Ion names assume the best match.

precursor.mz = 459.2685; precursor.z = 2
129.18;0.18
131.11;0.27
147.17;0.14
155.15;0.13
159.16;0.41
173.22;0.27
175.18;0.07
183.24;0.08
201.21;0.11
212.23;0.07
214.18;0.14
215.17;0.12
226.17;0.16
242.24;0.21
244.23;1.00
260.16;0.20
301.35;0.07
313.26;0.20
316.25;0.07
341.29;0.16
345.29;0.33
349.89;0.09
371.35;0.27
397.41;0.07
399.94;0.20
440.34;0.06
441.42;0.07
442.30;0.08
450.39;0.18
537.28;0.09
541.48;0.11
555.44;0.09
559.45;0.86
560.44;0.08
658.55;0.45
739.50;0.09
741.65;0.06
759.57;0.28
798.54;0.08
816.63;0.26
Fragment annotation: 147.17 y1 +K, 244.23 y2 +P, 345.29 y3 +T, 559.45 y5 +TL, 658.55 y6 +V, 759.57 y7 +T, 816.63 y8 +G, 159.16 b2 +TG, 260.16 b3 +T, 129.18 y1-H2O, 226.17 y2-H2O, 440.34 y4-H2O, 441.42 y4-NH3, 741.65 y7-H2O, 371.35 y7-H2O(2+), 798.54 y8-H2O, 399.94 y8-H2O(2+), 242.24 b3-H2O, 341.29 b4-H2O, 442.30 b5-H2O, 555.44 b6-H2O, 131.11 a2, 450.39 p-H2O(2+), 560.44 y5 isotope
Leading candidate: TGTVTLTPK
ID confidence: 99%
PTMs: none
Calculated mass: 916.5229 Da
Species: Deinococcus radiodurans
Observed mass: 916.522 Da

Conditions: Digestion of the proteins employed trypsin. Fragmented by HCD. Fragment tolerance: 0.5 m/z.